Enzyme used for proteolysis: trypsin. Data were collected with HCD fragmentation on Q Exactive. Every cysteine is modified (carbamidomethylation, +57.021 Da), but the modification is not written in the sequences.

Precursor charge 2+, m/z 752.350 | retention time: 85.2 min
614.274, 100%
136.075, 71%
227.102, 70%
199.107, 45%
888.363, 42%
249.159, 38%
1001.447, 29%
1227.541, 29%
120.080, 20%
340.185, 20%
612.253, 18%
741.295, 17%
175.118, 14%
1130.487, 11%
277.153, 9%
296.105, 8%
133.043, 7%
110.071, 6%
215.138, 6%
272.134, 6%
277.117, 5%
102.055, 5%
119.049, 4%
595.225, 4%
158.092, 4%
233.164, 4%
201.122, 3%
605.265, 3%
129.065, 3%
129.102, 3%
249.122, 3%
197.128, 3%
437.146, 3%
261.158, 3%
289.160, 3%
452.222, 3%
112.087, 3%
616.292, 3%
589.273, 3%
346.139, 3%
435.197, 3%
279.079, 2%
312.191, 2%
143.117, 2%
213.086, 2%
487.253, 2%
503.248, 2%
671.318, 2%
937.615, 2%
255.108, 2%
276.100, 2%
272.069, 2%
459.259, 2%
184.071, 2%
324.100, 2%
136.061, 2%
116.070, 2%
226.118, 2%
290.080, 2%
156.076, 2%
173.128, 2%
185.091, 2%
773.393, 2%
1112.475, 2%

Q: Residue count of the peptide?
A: The peptide has 11 residues.

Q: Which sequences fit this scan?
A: YLPEIFECYNR
Estimated probability: 99%
Next best: nothing close

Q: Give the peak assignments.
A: 614.274 = y_9++, 136.075 = immonium Y, 227.102 = internal-PE, 199.107 = internal-PE-CO, 888.363 = y_6, 249.159 = a_2, 1001.447 = y_7, 1227.541 = y_9, 120.080 = immonium F, 340.185 = internal-LPE, 612.253 = y_4, 741.295 = y_5, 175.118 = y_1, 1130.487 = y_8, 277.153 = b_2, 296.105 = internal-CY-CO, 133.043 = immonium C(cam), 272.134 = y_2-NH3, 277.117 = internal-FE, 102.055 = immonium E, 595.225 = y_4-NH3, 158.092 = y_1-NH3, 233.164 = internal-IF-CO, 605.265 = y_9-H2O++, 249.122 = internal-FE-CO, 437.146 = internal-FEC, 261.158 = internal-IF, 289.160 = y_2, 452.222 = y_3, 112.087 = immonium R-NH3, 616.292 = internal-PEIFE, 435.197 = y_3-NH3, 487.253 = internal-PEIF, 503.248 = b_4, 272.069 = internal-EC-H2O, 324.100 = internal-CY, 290.080 = internal-EC, 1112.475 = y_8-H2O

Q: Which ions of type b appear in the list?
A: b2 and b4.

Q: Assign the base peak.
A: It is y_9++ at m/z 614.274: the last 9 residues (PEIFECYNR), charge 2+.